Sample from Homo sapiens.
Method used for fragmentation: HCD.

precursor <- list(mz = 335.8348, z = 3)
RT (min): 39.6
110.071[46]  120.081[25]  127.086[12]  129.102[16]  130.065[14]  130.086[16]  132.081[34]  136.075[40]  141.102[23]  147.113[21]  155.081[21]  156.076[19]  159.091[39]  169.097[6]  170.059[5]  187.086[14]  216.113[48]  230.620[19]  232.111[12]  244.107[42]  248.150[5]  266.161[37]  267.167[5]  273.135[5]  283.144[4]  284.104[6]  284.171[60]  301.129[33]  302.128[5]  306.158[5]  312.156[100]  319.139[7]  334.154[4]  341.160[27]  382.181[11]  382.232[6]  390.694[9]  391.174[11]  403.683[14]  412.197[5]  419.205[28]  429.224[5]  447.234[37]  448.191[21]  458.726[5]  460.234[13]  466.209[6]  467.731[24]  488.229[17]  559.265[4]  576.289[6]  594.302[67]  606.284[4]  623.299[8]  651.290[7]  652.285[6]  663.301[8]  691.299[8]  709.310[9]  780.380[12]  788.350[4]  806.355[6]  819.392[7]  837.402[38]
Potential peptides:
#1 APGWFYHK - near certain
Calculated monoisotopic mass: 1004.4868 Da | Share of listed intensity explained: 77% | Bond coverage: 7 of 7 | Source protein: Regenerating islet-derived protein 4 (REG4, Q9BYZ8) | Protein positions: 31-38 | Measured neutral mass: 1004.483 Da | Order not fixed by the main ion series: none
Assignments: 110.071 [H immonium]; 120.081 [F immonium]; 127.086 [internal PG-28]; 129.102 [y1-18]; 130.086 [y1-17]; 136.075 [Y immonium]; 141.102 [a2]; 147.113 [y1]; 155.081 [internal PG]; 159.091 [W immonium]; 169.097 [b2]; 216.113 [internal GW-28]; 244.107 [internal GW]; 266.161 [y2-18]; 273.135 [internal YH-28]; 284.171 [y2]; 301.129 [internal YH]; 306.158 [internal WF-28]; 312.156 [y7^3]; 334.154 [internal WF]; 341.160 [internal PGW]; 382.181 [y5-17^2]; 390.694 [y5^2]; 391.174 [internal GWF]; 412.197 [b4]; 419.205 [y6^2]; 429.224 [y3-18]; 447.234 [y3]; 467.731 [y7^2]; 488.229 [internal PGWF]; 559.265 [b5]; 576.289 [y4-18]; 594.302 [y4]; 651.290 [internal PGWFY]; 780.380 [y5]; 788.350 [internal PGWFYH]; 837.402 [y6]